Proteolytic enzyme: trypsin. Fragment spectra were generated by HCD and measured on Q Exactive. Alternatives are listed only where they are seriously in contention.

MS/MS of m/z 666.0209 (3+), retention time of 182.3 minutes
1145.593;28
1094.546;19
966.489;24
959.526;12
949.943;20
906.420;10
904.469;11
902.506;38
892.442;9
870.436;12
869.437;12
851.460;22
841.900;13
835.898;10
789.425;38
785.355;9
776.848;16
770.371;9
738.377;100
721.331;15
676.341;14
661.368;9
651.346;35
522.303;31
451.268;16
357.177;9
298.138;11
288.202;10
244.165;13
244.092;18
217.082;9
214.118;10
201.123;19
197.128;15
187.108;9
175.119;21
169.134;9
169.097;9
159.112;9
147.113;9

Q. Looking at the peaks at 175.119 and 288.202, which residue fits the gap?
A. The separation is 113.083, consistent with leucine or isoleucine (L/I) at residue mass 113.084.

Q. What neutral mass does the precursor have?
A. Neutral mass = 3 × (m/z − 1.00728) = 1995.041 Da.

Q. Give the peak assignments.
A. 175.119 = y1 +R; 288.202 = y2 +L; 451.268 = y3 +Y; 522.303 = y4 +A; 651.346 = y5 +E; 738.377 = y6 +S; 851.460 = y7 +L; 966.489 = y8 +D; 1094.546 = y10 +GA; 676.341 = b7; 789.425 = b8 +L; 902.506 = b9 +I; 959.526 = b10 +G; 1145.593 = b12 +AD; 869.437 = y16-NH3++; 201.123 = int LS; 217.082 = int SE; 244.092 = int GAD; 357.177 = int IGAD; 661.368 = int PHAELI

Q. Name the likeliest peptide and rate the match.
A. {"GALPHAELIGADLSEAYLR": "99%"}

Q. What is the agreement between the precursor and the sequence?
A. The calculated m/z equals 666.0215; accordingly, the error equals -0.8 ppm.

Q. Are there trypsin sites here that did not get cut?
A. There are none.